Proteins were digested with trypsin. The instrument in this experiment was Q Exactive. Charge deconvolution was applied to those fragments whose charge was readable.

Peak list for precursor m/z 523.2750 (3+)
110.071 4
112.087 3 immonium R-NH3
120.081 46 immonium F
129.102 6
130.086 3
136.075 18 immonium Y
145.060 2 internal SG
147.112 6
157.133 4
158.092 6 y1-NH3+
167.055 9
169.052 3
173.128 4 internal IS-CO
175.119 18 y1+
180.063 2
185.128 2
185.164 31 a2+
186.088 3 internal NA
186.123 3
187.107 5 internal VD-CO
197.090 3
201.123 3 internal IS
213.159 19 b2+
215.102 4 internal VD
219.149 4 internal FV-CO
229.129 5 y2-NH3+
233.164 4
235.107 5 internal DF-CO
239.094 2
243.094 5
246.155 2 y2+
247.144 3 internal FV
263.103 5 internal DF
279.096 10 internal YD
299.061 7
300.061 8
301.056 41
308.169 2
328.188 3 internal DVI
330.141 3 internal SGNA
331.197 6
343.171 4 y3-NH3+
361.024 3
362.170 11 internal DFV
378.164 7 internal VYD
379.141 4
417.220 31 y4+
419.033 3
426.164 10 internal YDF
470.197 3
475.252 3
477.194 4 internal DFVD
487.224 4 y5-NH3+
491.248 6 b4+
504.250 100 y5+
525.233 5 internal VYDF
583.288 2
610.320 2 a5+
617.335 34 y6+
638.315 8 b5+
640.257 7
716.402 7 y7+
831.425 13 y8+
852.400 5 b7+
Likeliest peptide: IVYDFVDVISGNAR
Match probability: 99%
Mods: none
Intensity explained: 76%
Cleavages seen: 10 of 13
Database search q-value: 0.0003